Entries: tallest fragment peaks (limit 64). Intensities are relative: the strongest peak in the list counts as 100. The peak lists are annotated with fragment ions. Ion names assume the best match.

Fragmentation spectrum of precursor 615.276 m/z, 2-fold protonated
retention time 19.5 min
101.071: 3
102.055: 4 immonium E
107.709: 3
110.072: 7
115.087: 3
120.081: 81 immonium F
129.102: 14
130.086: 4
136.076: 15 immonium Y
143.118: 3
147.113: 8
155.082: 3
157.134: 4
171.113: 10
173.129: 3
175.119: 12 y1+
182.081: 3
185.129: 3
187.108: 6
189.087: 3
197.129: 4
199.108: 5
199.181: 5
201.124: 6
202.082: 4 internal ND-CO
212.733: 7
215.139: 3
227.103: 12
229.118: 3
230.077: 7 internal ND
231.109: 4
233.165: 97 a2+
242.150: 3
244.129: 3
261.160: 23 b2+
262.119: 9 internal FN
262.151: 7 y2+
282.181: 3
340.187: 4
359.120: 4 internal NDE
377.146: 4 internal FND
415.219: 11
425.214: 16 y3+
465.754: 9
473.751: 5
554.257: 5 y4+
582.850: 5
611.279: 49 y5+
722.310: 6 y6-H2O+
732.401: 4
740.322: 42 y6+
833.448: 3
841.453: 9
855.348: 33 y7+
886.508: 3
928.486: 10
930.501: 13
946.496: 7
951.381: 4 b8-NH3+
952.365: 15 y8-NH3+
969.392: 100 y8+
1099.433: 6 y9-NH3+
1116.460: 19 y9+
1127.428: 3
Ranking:
1) LFNDEGEYSR (99%)
PTMs: none | Calculated mass: 1228.5360 Da | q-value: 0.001 | Observed mass: 1228.537 Da | Order taken from the database: none

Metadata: The sample derives from Legionella pneumophila. Enzyme used for proteolysis: trypsin. Acquisition details: instrument Q Exactive, fragmentation HCD.